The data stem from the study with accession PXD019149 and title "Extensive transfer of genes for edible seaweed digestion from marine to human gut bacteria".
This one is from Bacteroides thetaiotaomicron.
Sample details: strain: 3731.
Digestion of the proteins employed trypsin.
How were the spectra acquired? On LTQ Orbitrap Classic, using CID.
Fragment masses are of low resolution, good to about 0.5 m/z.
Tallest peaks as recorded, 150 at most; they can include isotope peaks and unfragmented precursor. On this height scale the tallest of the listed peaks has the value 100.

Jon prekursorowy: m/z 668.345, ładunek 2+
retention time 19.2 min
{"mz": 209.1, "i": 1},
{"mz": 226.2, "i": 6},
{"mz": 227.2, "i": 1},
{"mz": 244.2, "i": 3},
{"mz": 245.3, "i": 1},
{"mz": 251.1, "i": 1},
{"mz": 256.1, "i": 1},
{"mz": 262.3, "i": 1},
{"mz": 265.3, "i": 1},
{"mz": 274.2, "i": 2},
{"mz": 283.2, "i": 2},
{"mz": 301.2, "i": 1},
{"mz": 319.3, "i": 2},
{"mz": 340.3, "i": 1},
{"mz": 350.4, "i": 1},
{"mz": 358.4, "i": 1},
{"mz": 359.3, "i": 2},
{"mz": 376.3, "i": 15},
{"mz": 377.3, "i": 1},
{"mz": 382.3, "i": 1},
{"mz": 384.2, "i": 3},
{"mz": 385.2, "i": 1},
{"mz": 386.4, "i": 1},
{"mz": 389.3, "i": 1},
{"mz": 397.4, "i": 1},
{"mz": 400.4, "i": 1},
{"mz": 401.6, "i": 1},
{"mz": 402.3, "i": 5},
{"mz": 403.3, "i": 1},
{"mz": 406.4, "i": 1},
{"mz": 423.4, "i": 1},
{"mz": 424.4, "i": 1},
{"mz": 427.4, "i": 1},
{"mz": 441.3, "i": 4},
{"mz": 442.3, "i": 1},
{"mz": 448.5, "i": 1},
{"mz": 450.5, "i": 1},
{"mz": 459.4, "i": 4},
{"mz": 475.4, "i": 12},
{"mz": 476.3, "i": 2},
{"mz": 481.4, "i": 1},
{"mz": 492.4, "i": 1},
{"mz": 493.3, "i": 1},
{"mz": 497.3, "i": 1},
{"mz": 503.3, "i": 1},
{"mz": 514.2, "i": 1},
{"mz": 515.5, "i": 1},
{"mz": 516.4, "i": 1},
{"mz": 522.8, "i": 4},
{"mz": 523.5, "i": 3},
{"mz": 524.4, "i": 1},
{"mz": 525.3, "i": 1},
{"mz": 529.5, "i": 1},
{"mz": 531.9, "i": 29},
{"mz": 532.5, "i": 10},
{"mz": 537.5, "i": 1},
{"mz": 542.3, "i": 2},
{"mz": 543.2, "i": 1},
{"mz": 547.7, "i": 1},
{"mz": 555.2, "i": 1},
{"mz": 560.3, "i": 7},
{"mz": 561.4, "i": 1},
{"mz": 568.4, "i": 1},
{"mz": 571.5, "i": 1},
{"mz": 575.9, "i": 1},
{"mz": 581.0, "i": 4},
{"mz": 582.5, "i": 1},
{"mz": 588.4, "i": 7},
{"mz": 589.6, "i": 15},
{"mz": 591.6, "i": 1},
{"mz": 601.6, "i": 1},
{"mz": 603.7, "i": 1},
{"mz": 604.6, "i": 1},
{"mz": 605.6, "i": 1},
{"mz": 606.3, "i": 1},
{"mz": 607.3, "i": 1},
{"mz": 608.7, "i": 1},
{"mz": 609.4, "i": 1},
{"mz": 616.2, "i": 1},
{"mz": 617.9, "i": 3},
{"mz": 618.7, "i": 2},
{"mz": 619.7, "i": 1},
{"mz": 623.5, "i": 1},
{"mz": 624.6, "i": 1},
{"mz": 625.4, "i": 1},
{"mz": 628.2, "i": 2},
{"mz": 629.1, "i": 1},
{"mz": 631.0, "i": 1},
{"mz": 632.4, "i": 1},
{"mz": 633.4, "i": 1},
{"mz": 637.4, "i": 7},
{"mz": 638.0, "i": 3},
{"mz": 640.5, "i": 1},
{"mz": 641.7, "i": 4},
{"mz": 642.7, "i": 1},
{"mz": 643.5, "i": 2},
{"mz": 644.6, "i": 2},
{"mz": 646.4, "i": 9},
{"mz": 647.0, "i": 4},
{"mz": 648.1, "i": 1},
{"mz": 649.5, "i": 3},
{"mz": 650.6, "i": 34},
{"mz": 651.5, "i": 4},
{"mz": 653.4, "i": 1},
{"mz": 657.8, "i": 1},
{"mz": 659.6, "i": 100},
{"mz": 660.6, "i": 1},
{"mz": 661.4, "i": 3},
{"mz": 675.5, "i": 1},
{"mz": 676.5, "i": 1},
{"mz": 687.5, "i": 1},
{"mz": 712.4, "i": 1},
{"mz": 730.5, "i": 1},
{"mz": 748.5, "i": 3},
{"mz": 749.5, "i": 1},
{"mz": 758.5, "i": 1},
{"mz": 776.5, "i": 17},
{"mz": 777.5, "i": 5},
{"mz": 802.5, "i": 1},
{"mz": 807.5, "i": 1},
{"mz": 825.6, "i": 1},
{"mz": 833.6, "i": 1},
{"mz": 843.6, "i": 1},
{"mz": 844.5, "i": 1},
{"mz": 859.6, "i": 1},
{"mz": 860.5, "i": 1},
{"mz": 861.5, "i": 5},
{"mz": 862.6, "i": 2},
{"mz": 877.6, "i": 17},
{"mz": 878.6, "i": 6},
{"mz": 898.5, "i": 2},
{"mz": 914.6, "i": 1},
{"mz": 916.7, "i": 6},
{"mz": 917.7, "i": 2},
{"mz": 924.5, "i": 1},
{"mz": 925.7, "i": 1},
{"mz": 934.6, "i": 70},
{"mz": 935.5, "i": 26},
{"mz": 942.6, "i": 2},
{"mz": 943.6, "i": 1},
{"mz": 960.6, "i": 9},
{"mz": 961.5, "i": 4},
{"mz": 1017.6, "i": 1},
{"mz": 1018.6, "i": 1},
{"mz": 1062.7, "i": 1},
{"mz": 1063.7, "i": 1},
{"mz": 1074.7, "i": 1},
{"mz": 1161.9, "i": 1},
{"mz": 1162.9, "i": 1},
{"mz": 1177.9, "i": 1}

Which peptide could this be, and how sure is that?
  TGDKGTTSLVGGSR (99%)

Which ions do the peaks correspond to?
y4 (376.3), y5 (475.4), y6 (588.4), y8 (776.5), y9 (877.6), y10 (934.6), y11++ (531.9), y12++ (589.6), y13++ (617.9), b4 (402.3), b6 (560.3), b7 (661.4), b8 (748.5), b9 (861.5), b10 (960.6), y2-H2O (244.2), y10-H2O (916.7), b4-H2O (384.2), b5-H2O (441.3), b6-H2O (542.3), precursor-H2O++ (659.6), y4 isotope (377.3), b4 isotope (403.3), y5 isotope (476.3), b6-H2O isotope (543.2), b6 isotope (561.4), b8 isotope (749.5), y8 isotope (777.5), b9 isotope (862.6), y9 isotope (878.6), y10-H2O isotope (917.7), y10 isotope (935.5), b10 isotope (961.5)

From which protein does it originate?
Corrinoid adenosyltransferase (yvqK, A0A174W4U7), residues 10 to 23; the same sequence is also encoded elsewhere (other genes: 1).